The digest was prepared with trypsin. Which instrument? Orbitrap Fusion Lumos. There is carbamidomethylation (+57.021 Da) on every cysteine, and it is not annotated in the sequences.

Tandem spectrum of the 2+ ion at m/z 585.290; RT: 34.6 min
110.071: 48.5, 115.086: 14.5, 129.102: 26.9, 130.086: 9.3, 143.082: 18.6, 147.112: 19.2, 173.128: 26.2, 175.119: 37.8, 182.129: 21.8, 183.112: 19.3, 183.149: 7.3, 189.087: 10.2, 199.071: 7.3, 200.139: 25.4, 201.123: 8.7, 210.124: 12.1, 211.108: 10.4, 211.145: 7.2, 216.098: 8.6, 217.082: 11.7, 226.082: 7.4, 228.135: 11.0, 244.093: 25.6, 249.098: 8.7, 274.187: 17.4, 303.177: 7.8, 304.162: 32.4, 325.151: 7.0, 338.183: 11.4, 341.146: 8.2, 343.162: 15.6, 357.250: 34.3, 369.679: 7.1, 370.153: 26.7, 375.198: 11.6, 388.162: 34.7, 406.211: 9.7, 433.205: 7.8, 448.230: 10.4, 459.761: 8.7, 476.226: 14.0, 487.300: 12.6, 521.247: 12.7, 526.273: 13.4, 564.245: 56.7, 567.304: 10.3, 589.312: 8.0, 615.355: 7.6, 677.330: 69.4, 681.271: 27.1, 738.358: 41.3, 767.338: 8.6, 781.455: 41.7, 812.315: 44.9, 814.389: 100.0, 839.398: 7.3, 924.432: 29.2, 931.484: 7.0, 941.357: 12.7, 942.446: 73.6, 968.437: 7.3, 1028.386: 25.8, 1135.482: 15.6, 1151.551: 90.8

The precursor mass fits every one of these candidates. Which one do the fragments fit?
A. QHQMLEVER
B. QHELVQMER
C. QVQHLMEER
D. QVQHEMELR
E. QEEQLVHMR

Option C, QVQHLMEER. b and y ions matched in the spectrum: 3 for A, 2 for B, 8 for C, 5 for D and 1 for E.

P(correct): 0.99
Peak identities:
175.12 → y1
304.16 → y2
433.21 → y3
564.25 → y4
677.33 → y5
814.39 → y6
942.45 → y7
228.14 → b2
924.43 → y7-H2O
210.12 → b2-H2O
211.11 → b2-NH3
338.18 → b3-H2O
476.23 → b4-NH3
589.31 → b5-NH3
200.14 → a2
110.07 → immonium H
Likely co-fragmented peptide: AASEMCDCVK [z=2] - b2 143.08, y1 147.11, y3 406.21, y5 681.27, y6 812.32, y7 941.36, y8 1028.39